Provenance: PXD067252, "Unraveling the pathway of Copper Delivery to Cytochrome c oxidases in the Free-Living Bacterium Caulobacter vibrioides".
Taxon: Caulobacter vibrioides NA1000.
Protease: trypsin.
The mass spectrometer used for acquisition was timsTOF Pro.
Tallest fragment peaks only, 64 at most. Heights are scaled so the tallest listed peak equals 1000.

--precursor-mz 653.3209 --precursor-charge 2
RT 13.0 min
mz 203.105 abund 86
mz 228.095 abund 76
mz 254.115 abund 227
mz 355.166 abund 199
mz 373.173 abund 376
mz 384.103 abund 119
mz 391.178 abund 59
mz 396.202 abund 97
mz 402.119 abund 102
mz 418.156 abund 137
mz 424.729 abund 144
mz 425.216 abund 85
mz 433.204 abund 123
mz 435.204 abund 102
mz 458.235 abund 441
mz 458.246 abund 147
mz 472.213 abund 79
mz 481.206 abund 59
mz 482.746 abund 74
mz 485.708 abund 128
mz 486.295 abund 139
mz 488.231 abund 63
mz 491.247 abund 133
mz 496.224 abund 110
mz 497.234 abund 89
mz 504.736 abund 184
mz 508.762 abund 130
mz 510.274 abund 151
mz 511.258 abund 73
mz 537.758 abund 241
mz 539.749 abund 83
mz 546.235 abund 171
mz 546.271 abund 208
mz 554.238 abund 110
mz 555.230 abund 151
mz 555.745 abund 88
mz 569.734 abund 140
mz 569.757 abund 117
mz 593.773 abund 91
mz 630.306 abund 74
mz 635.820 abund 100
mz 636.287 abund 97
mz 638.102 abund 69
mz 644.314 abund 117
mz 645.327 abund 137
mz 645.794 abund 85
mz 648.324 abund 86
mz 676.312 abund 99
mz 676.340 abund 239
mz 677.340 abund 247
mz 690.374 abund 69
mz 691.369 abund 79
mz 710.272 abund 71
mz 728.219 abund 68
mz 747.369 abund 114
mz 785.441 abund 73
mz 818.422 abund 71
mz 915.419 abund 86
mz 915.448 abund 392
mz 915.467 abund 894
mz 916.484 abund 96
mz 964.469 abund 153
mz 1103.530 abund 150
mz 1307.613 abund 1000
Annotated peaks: y10 = 915.467 | y10^2 = 458.235 | b4-18 = 373.173 | y7 = 676.340 | y12 = 1103.530 | y11^2 = 508.762 | prec-18^2 = 644.314 | y8 = 747.369 | b2 = 203.105 | int. PAAGQ = 425.216 | b7 = 630.306 | y9 = 818.422 | b5 = 488.231 | b4 = 391.178
Best candidate: TTSTPAAGQGASTR
Probability: 0.90
Modifications: none
Error: -3.7 ppm
Intensity explained: 29%
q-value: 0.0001
Order taken from the database: G8-R14